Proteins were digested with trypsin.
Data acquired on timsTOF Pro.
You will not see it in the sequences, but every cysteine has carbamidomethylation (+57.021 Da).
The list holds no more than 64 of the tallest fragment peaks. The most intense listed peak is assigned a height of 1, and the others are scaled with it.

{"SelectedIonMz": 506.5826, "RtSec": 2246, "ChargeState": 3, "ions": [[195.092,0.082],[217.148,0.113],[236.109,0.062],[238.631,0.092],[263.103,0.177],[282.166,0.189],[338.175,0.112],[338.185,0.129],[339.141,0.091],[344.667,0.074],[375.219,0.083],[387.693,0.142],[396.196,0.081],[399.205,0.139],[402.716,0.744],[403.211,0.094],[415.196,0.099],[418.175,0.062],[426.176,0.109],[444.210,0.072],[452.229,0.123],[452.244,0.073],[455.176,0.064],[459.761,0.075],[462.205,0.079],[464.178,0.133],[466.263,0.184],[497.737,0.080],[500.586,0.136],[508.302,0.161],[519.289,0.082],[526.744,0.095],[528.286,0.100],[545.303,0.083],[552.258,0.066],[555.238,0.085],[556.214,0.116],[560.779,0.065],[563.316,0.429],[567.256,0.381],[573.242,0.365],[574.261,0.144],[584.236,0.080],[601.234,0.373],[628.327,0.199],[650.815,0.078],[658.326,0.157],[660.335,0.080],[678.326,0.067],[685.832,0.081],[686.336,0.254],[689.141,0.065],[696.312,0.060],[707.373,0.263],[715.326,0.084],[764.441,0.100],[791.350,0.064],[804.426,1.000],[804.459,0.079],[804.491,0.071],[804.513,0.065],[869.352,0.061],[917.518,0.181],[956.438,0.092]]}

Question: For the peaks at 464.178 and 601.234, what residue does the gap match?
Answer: The two peaks differ by 137.056; this matches histidine (H), residue mass 137.059.

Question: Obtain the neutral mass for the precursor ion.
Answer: Mass (neutral) 1516.726 Da, computed as (m/z − 1.00728) × 3.

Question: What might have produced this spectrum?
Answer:
- FDNSHIPGSPFTAK | 99%

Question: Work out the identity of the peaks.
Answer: 263.103 b2, 282.166 y5 2+, 338.185 internal-SHI, 339.141 internal-NSH, 402.716 y8 2+, 452.229 internal-NSHI, 464.178 b4, 466.263 y4, 500.586 precursor-H2O 3+, 526.744 b10 2+, 545.303 y5-H2O, 563.316 y5, 573.242 a5, 601.234 b5, 628.327 y12 2+, 685.832 y13 2+, 696.312 b6-H2O, 707.373 y7, 804.426 y8, 917.518 y9

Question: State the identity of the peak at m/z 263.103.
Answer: You are looking at b2 at m/z 263.103, which corresponds to the first 2 residues (FD), charge 1+.

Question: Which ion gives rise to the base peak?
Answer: What appears at m/z 804.426 is y8, namely the last 8 residues (PGSPFTAK), charge 1+.